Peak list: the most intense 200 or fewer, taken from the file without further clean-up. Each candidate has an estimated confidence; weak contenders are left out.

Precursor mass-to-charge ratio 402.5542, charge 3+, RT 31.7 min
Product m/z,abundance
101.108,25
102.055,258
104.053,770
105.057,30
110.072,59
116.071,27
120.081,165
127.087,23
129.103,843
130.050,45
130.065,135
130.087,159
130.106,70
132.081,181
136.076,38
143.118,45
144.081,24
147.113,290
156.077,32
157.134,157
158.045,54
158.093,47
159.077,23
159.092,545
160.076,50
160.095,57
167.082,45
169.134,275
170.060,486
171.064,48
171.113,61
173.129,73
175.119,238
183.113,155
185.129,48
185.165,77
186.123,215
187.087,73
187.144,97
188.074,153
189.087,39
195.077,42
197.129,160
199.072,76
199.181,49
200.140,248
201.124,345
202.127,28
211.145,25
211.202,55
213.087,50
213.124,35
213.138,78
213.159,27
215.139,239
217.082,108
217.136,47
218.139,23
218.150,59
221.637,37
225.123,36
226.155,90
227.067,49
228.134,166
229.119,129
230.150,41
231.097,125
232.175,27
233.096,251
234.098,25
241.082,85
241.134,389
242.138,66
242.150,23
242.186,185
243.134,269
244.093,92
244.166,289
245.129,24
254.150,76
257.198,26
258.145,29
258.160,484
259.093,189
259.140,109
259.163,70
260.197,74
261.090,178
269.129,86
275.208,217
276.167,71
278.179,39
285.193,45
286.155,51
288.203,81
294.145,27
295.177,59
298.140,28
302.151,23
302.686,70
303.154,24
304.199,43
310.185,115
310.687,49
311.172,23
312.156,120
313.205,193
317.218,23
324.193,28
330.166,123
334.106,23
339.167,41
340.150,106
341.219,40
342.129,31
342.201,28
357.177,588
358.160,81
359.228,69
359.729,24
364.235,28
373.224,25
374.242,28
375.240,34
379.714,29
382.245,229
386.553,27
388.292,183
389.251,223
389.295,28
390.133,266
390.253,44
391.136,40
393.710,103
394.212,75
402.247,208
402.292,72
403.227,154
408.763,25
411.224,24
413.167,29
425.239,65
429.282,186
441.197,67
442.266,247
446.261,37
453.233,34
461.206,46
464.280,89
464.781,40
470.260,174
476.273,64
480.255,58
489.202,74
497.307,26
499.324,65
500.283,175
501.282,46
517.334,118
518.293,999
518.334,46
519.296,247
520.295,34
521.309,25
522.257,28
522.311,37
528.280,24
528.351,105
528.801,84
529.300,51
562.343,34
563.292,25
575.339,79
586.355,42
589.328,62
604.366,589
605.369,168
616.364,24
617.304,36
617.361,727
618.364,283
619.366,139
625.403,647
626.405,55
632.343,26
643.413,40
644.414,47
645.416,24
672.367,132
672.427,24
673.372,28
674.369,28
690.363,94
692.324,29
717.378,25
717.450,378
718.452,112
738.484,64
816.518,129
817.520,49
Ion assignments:
- y1 +K, 147.113
- y2 +K, 275.208
- y3 +L, 388.292
- y4 +E, 517.334
- y5 +S, 604.366
- y5^2, 302.686
- y6 +L, 717.450
- y6^2, 359.228
- y7 +V, 816.518
- y7^2, 408.763
- b2 +ME, 261.090
- b3 +E, 390.133
- b4 +V, 489.202
- y1-H2O, 129.103
- y1-NH3, 130.087
- y2-H2O, 257.198
- y4-H2O, 499.324
- y5-H2O, 586.355
- y8-H2O^2, 464.280
- y9-H2O^2, 528.801
- a2, 233.096
- a4, 461.206
- internal-LSE-H2O, 312.156
- internal-EVL-H2O, 324.193
- internal-LSE, 330.166
- internal-EEV-H2O, 340.150
- internal-EVL, 342.201
- internal-EEV, 358.160
- immonium K, 101.108
- immonium E, 102.055
- immonium M, 104.053
- immonium M 13C, 105.057
- a2 13C, 234.098
- y6^2 13C, 359.729
- y3 13C, 389.295
- b3 13C, 391.136
- y8-H2O^2 13C, 464.781
- y4 13C, 518.334
- y9-H2O^2 13C, 529.300
- y5 13C, 605.369
- y6 13C, 718.452
- y7 13C, 817.520
Matches:
1. MEEVLSELKK (0.99)
Mods: none
Chemical formula: C52H92N12O18S
Calculated monoisotopic mass: 1204.6373 Da
Precursor mass error: +2.9 ppm
Share of listed intensity explained: 27%
Backbone bonds with an ion: 8 of 9
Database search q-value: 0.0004
Order not shown by the fragments: M1-E2

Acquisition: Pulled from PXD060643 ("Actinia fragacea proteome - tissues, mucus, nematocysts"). Origin (species): Actinia fragacea. Sample details: extract: SDT buffer protein extract, trypsin digest. Protease: trypsin. Note that the data were acquired on Q Exactive HF with HCD fragmentation.